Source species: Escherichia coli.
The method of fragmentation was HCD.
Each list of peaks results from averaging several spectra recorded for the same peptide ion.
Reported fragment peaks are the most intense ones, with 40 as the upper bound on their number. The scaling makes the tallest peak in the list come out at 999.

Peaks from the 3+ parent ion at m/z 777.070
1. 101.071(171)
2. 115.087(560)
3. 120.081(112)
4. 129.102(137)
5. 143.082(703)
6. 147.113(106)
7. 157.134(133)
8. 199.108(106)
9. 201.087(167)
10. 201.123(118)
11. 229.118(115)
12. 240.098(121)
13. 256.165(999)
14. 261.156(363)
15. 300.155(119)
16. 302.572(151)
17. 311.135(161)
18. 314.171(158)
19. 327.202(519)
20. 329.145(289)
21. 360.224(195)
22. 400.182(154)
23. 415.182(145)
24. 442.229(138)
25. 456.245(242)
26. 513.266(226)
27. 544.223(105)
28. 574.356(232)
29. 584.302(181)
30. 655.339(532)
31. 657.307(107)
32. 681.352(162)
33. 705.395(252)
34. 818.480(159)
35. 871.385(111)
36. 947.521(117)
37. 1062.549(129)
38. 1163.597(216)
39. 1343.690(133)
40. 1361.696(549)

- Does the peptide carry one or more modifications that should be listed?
  Yes, it has carboxylation on E4.

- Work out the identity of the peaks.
  - 256.165: internal ALA
- 1361.696: y12+
- 327.202: internal LVN
- 261.156: y2+
- 705.395: y6+
- 574.356: y5+
- 1163.597: y10+
- 360.224: y3+
- 101.071: imm(Q)
- 681.352: y12++
- 818.480: y7+
- 415.182: internal PTTD
- 129.102: y1-H2O+
- 1343.690: y12-H2O+
- 1062.549: y9+
- 300.155: internal PTT
- 947.521: y8+
- 657.307: internal PTTDEL
- 147.113: y1+
- 544.223: internal PTTDE

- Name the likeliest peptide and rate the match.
  VLAE(+43.99)QALAQPTTDELMTLVNK, probability 0.99

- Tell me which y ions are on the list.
  y1, y2, y3, y5, y6, y7, y8, y9, y10 and y12.

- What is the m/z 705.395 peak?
  m/z: 705.395 | Ion: y6+ | Description: the last 6 residues (MTLVNK), charge 1+

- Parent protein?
  Phosphoenolpyruvate-protein phosphotransferase (ptsI, P08839), residues 547 to 567.